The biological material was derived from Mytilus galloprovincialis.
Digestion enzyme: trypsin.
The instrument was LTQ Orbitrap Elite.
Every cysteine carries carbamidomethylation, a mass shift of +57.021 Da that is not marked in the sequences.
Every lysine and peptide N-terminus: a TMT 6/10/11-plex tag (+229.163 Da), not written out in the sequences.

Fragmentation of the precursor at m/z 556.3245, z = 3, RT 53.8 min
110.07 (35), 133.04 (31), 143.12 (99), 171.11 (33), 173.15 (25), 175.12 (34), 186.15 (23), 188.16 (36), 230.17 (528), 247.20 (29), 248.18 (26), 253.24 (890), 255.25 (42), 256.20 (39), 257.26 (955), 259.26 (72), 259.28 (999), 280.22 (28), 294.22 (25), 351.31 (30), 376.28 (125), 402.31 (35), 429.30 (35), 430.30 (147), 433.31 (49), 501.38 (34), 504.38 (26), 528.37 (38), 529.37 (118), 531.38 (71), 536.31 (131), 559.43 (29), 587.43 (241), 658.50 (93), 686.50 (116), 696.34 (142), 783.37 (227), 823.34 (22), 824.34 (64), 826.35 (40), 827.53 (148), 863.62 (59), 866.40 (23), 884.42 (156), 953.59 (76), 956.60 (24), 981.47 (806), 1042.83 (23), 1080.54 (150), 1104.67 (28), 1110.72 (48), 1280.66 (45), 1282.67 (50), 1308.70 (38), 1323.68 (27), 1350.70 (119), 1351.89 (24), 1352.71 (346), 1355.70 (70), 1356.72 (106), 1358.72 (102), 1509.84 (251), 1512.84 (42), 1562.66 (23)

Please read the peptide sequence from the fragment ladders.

Precursor m/z 556.3245 at 3+ works out to 1665.952 Da neutral mass.

y series from the C-terminal end, starting value H2O + H+ (19.018):
y1 376.28: +357.26 = K(+229.16)
y2 536.31: +160.03 = C(+57.02)
y3 696.34: +160.03 = C(+57.02)
y4 783.37: +87.03 = S
y5 884.42: +101.05 = T
y6 981.47: +97.05 = P
y7 1080.54: +99.07 = V
Gap from the last y ion to MH+: 586.42 = K(+229.16) with the terminal +229.16

From the N-terminus, the b series, with one proton (1.007) as its origin:
b1 587.43: +586.42 = K(+229.16) with the terminal +229.16
b2 686.50: +99.07 = V

Peptide match KVPTSCCK; calc. mass 1665.951 Da.

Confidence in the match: confident
Peaks accounted for: 133.04 Imm-C(cam); 230.17 cleaved tag; 294.22 b1++; 376.28 y1; 536.31 y2; 559.43 a1; 587.43 b1; 658.50 a2; 686.50 b2; 696.34 y3; 783.37 y4; 866.40 y5-H2O; 884.42 y5; 981.47 y6; 1080.54 y7